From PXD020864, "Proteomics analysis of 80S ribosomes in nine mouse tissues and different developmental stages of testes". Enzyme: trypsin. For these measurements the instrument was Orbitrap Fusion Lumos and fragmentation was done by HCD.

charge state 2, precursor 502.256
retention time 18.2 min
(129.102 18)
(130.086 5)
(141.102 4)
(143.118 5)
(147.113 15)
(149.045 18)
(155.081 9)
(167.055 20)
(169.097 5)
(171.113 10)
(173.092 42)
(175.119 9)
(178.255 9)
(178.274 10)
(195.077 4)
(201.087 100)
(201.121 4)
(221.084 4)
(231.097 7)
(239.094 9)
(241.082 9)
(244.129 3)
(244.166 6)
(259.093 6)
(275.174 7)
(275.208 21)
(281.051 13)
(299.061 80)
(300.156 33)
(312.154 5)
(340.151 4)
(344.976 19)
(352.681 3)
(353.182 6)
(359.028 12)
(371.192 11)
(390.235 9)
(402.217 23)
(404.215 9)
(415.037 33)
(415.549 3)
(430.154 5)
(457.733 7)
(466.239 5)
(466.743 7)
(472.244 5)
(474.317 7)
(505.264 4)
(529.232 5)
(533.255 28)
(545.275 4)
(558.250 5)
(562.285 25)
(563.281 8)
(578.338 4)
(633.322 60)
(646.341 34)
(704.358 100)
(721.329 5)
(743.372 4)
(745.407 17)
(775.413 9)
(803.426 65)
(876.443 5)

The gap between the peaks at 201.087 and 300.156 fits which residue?
Taking the difference yields 99.069, in agreement with valine (V), residue mass 99.068.

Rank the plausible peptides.
AEVAAGDDKK
Assignment confidence: 99%
Alternative assignments: -

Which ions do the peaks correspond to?
y7 = 704.358 | b2 = 201.087 | y8 = 803.426 | y6 = 633.322 | a2 = 173.092 | b3 = 300.156 | y5 = 562.285 | y8^2 = 402.217 | y2 = 275.208 | y1-H2O = 129.102 | y1 = 147.113 | b4 = 371.192 | internal-VA = 171.113 | y3 = 390.235 | y9-H2O^2 = 457.733 | y9^2 = 466.743 | b4-H2O = 353.182 | internal-VA-CO = 143.118 | y1-NH3 = 130.086 | y4 = 505.264 | y7^2 = 352.681 | internal-DK = 244.129

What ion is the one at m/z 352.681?
Identity of m/z 352.681: y7^2 - the last 7 residues (AAGDDKK), charge 2+.

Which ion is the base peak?
Ion y7 is the peak at m/z 704.358: the last 7 residues (AAGDDKK), charge 1+.

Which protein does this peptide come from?
14-3-3 protein zeta/delta (Ywhaz, P63101), residues 130 to 139.